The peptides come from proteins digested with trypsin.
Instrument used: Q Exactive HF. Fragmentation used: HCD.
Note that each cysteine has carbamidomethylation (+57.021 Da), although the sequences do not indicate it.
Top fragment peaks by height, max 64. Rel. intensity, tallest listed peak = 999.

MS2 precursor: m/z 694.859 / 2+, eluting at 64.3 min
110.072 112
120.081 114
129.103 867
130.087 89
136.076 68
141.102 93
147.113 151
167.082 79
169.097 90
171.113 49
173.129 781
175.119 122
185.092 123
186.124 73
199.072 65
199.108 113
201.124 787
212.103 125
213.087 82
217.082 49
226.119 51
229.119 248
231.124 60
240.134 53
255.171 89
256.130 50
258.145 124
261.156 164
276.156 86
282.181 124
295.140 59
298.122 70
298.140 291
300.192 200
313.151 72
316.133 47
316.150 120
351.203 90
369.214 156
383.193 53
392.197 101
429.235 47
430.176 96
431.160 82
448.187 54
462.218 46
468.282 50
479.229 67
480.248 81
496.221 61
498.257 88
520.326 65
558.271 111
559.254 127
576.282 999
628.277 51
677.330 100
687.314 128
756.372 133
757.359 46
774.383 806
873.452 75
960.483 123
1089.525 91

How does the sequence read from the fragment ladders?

For precursor m/z 694.859 and charge 2+: neutral mass 1387.703 Da.

Starting from water plus a proton (19.018), the y series reads from the C-terminus:
y1 147.113: +128.095 = K
y2 261.156: +114.043 = N
y3 392.197: +131.041 = M
y4 479.229: +87.032 = S
y5 576.282: +97.053 = P
y6 677.330: +101.048 = T
y7 774.383: +97.053 = P
y8 873.452: +99.069 = V
y9 960.483: +87.031 = S
y10 1089.525: +129.042 = E
From the final y ion to the whole peptide (MH+): 299.19 = a stretch of undetermined residues

b ladder as read from the N-terminus, with a proton (1.007) as the base:
b2 201.124: +200.117 = a gap that may be L/I + S, or T + V (this step gives no order)
b3 300.192: +99.068 = V
b4 429.235: +129.043 = E

So far the sequence reads (200.117 Da)VESVPTPSMNK, with masses in place of the unread parts.

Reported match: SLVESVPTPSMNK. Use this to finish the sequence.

200.117: SL, 200.116 by calculation
Total: 1387.702 Da calculated, 1387.703 Da from the precursor.

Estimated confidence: firm, 99%
Annotation:
147.113,y1+
261.156,y2+
392.197,y3+
479.229,y4+
576.282,y5+
677.330,y6+
774.383,y7+
873.452,y8+
960.483,y9+
1089.525,y10+
201.124,b2+
300.192,b3+
429.235,b4+
129.103,y1-H2O+
130.087,y1-NH3+
558.271,y5-H2O+
559.254,y5-NH3+
756.372,y7-H2O+
757.359,y7-NH3+
282.181,b3-H2O+
498.257,b5-H2O+
173.129,a2+
167.082,internal-PS-H2O
171.113,internal-PT-CO
185.092,internal-PS
199.072,internal-ES-H2O
199.108,internal-PT
217.082,internal-ES
229.119,internal-VE
298.122,internal-PSM-H2O
298.140,internal-VES-H2O
316.133,internal-PSM
316.150,internal-VES
383.193,internal-PTPS
430.176,internal-PSMN
628.277,internal-PTPSMN